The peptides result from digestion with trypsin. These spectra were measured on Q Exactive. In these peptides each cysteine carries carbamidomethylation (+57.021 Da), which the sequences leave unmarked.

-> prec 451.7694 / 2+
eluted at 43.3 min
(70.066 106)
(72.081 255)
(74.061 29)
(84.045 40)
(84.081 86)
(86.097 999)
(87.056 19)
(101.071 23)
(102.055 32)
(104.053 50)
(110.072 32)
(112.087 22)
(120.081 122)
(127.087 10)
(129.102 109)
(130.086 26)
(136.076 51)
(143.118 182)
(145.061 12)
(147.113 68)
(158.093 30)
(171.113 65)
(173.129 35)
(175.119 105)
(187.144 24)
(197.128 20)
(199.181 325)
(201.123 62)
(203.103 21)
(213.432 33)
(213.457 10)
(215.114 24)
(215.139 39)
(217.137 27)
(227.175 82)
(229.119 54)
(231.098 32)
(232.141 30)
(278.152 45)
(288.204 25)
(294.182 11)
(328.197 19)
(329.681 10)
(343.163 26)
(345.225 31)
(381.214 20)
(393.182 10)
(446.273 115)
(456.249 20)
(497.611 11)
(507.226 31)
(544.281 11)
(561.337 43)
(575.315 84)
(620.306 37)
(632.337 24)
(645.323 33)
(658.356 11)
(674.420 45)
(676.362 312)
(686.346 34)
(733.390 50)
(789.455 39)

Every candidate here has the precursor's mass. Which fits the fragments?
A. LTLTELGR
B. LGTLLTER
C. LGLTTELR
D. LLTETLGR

D.

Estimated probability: 0.99
Identified fragments: 175.119: y1 | 232.141: y2 | 345.225: y3 | 446.273: y4 | 575.315: y5 | 676.362: y6 | 789.455: y7 | 227.175: b2 | 158.093: y1-NH3 | 215.114: y2-NH3 | 328.197: y3-NH3 | 658.356: y6-H2O | 329.681: y6-H2O++ | 199.181: a2 | 143.118: LG-CO internal | 171.113: LG internal | 187.144: LT-CO internal | 197.128: LT-H2O internal | 203.103: TE-CO internal | 215.139: LT internal | 231.098: TE internal | 74.061: imm. T | 84.045: imm. E-H2O | 86.097: imm. L/I | 102.055: imm. E | 112.087: imm. R-NH3